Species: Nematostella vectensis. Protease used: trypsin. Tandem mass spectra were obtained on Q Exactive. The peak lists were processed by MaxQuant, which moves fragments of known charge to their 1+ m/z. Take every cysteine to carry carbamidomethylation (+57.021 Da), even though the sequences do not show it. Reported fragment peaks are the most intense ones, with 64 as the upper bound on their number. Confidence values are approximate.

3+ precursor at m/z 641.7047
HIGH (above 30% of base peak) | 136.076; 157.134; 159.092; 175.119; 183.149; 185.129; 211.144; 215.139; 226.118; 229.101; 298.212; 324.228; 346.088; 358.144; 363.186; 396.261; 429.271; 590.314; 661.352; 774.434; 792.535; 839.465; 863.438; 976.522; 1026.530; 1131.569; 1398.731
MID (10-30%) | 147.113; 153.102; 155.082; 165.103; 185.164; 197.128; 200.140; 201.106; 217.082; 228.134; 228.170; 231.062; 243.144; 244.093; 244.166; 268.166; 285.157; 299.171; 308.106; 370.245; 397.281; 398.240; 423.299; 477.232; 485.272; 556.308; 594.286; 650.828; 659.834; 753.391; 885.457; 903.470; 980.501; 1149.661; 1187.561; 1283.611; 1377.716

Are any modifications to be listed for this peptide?
No modifications to list.

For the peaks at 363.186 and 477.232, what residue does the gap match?
Gap 114.046: asparagine (N), residue mass 114.043.

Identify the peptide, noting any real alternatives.
IAIVKPGIPMEIALNKES (secure, 99%)

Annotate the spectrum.
a2 157.134, b2 185.129, y2-H2O 217.082, int(PGI) 268.166, b3 298.212, int(ALN) 299.171, int(PME) 358.144, y3 363.186, int(KPGI) 396.261, b4 397.281, y4 477.232, int(LNKE) 485.272, y5 590.314, y6 661.352, y7 774.434, b8 792.535, y8 903.470, y10 1131.569, b11 1149.661, y13 1398.731

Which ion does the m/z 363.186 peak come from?
m/z 363.186 is y3: the last 3 residues (KES), charge 1+.

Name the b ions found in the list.
b2, b3, b4, b8 and b11.

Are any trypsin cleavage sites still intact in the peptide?
1 skipped, after K16.